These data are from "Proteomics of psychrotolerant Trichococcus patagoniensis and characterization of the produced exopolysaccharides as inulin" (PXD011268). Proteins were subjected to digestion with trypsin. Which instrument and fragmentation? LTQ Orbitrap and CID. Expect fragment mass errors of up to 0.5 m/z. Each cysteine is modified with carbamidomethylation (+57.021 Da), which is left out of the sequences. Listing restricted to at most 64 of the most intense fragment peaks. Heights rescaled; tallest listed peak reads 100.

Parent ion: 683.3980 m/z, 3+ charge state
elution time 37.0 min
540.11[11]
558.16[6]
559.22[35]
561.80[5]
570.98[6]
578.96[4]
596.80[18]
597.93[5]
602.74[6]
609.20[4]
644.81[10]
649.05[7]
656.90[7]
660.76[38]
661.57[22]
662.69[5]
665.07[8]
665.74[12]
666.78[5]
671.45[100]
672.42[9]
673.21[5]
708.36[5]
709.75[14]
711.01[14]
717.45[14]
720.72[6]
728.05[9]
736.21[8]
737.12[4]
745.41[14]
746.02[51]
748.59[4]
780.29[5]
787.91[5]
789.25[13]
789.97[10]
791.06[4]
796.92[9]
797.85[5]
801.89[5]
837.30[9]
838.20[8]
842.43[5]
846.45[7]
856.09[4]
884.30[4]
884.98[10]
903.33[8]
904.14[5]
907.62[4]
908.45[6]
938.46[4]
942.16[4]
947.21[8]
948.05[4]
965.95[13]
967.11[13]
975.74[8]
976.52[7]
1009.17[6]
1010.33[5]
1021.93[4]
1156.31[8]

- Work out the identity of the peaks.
  y5 559.22; y11++ 596.80; y12++ 660.76; y13++ 717.45; y14++ 746.02; y15++ 789.25; y16++ 846.45; y17++ 903.33; b5 558.16; b14++ 745.41; b17-H2O++ 884.98

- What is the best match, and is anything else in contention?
    ELNNSGIKPPINVLPSLSR [good, 90%]

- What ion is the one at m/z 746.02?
  The annotation at m/z 746.02 is y14++, which stands for the last 14 residues (GIKPPINVLPSLSR), charge 2+.

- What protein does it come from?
  V-type ATP synthase beta chain (atpB, A0A2T5IRH0), residues 332 to 350.

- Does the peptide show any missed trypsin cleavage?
  None.

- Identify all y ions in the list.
  y5, y11, y12, y13, y14, y15, y16 and y17.